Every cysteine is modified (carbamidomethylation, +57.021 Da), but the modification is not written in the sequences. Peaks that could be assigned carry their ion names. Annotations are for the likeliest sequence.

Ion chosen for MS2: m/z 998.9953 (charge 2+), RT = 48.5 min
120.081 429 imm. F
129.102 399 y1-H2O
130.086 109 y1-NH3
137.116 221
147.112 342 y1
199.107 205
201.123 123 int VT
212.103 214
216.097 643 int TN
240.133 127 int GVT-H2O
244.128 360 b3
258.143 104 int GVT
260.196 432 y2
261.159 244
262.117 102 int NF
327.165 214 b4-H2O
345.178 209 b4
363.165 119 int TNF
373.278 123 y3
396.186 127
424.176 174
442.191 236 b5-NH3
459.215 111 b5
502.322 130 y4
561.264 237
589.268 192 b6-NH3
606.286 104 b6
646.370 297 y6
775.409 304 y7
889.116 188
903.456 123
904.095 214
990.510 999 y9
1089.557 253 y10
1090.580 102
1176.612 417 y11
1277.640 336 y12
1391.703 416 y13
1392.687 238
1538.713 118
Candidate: SGVTNFNTSVSQEGSEIIK
Reliability: 0.99
Alternatives: none
Formula: C84H137N23O33; Precursor error: +0.6 ppm; Intensity explained: 76%; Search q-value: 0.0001; Protein match: Zinc finger protein 292 (ZNF292, O60281); Organism: Homo sapiens; Precursor neutral mass: 1995.976 Da

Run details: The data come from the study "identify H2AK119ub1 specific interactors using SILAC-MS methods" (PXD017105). Sample source (organism): Homo sapiens. Experimental condition: strain: HEK293T; material: nuclear extract pull-down; extract: mononucleosome pull-down, in-gel digest; bait: H2AK119ub1 mononucleosome and unmodified H2A mononucleosome mixed. The digesting enzyme was trypsin. The fragmentation method was HCD, and the measurements were made on Q Exactive.